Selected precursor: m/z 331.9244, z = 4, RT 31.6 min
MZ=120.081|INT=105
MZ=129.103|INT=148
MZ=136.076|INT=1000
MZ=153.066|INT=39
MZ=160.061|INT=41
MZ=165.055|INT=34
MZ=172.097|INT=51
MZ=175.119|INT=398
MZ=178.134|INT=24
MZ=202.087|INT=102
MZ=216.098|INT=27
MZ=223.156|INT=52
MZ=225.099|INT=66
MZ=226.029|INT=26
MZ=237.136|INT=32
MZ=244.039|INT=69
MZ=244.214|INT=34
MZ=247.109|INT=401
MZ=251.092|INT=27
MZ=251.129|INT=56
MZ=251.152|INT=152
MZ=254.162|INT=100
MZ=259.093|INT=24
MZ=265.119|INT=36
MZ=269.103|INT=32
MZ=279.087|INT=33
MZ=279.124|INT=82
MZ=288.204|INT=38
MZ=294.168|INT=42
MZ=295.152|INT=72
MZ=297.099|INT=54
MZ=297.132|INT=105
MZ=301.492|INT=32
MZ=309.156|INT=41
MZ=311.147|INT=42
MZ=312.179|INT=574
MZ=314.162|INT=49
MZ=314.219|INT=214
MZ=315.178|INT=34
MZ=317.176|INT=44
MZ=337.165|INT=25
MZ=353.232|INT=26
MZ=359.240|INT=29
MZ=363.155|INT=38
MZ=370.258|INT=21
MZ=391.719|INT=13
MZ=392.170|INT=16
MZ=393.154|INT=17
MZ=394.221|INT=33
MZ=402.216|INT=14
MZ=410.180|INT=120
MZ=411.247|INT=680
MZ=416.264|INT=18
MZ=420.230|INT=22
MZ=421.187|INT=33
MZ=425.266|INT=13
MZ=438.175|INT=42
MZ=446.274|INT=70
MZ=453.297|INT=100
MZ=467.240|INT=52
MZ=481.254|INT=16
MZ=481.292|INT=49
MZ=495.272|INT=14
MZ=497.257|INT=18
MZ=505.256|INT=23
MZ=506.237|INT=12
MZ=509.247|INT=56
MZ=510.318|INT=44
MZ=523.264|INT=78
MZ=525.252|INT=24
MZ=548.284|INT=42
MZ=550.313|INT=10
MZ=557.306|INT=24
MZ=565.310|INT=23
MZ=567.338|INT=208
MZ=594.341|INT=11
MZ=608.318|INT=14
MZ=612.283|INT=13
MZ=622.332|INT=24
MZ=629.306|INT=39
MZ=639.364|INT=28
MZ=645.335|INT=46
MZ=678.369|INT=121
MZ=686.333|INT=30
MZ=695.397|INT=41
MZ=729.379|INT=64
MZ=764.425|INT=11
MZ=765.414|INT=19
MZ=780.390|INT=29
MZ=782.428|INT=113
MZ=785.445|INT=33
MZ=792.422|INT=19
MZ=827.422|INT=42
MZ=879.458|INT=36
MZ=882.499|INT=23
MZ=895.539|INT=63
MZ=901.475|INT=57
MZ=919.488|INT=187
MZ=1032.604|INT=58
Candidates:
1. EYLHSQGVVHR (confidence 0.99)
Chemical formula: C58H89N19O17
Monoisotopic mass: 1323.6684 Da
Intensity explained: 54%
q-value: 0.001
Organism: Homo sapiens
Precursor neutral mass: 1323.668 Da
Residues the ladder does not order: E1-L3
Annotated peaks: y1 = 175.119, y2 = 312.179, y3 = 411.247, y4 = 510.318, y5 = 567.338, y6 = 695.397, y7 = 782.428, y7^2 = 391.719, y8 = 919.488, y2-H2O = 294.168, y2-NH3 = 295.152, y3-NH3 = 394.221, y5-NH3 = 550.313, y6-NH3 = 678.369, y7-H2O = 764.425, y8-H2O = 901.475, b4-H2O = 525.252, b5-H2O = 612.283, a2 = 265.119, int SQ = 216.098, int LH-CO = 223.156, int HS = 225.099, int VH = 237.136, int LH = 251.152, int HSQG = 410.180, imm(Y) = 136.076

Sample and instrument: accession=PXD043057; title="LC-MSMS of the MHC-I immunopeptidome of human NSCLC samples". Organism of origin: Homo sapiens. Sample conditions: material: lung tumor tissue; clinical group: non-small cell lung carcinoma; extract: MHC class I immunoprecipitation (W6/32), eluted peptides. Digestion protocol: none (no protease). The mass spectrometer used for acquisition was orbitrap.